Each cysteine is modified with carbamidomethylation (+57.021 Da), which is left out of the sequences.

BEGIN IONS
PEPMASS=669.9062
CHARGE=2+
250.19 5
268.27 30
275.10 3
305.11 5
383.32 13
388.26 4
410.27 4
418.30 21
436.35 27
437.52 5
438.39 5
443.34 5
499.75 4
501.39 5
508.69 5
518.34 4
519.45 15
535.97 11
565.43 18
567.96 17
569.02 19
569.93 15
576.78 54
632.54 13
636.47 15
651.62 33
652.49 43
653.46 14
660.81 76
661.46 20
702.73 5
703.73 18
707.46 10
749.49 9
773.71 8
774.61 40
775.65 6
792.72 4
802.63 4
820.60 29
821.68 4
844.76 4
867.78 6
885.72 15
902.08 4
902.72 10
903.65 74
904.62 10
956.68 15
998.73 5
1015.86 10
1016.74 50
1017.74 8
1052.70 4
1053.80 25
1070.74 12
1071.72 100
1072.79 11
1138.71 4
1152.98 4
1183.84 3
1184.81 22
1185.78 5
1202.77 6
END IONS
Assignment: GEK[+8.0142]LEAAIK[+8.0142]DLK[+8.0142], high, 99%
Formula: C40[13C]18H103N9[15N]6O19
Theoretical neutral mass: 1337.7981 Da
Mass error: -0.2 ppm
Share of listed intensity explained: 71%
Bond coverage: 10 of 11
From protein: Phosphoglycerate kinase (pgk, A6QF82)
Species: Staphylococcus aureus
Order taken from the database: G1-E2
Annotation: 268.27 is y(2), 383.32 is y(3), 418.30 is b(4)-H2O, 436.35 is b(4), 437.52 is b(4) M+1, 443.34 is y(8)-H2O++, 501.39 is y(4)-H2O, 519.45 is y(4), 565.43 is b(5), 567.96 is y(10)-H2O++, 576.78 is y(10)++, 632.54 is y(5), 636.47 is b(6), 660.81 is precursor-H2O++, 703.73 is y(6), 707.46 is b(7), 774.61 is y(7), 775.65 is y(7) M+1, 802.63 is b(8)-H2O, 820.60 is b(8), 821.68 is b(8) M+1, 885.72 is y(8)-H2O, 903.65 is y(8), 904.62 is y(8) M+1, 956.68 is b(9), 998.73 is y(9)-H2O, 1016.74 is y(9), 1017.74 is y(9) M+1, 1071.72 is b(10), 1072.79 is b(10) M+1, 1152.98 is y(10), 1184.81 is b(11), 1185.78 is b(11) M+1

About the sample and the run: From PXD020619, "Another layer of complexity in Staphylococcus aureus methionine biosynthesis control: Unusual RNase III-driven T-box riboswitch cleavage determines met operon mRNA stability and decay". Biological source: Staphylococcus aureus subsp. aureus str. Newman. The study examines how a T-box riboswitch and RNase III/RNase J-mediated RNA decay control the methionine biosynthesis operon metICFE-mdh in Staphylococcus aureus. For proteomics, bacteria grown in chemically defined medium without methionine were given methionine and sampled over time, both for label-free protein quantification and for protein half-life determination by a SILAC-style heavy/light arginine and lysine medium switch. The sample was digested using trypsin. The fragment scans are low resolution (about ±0.5 m/z).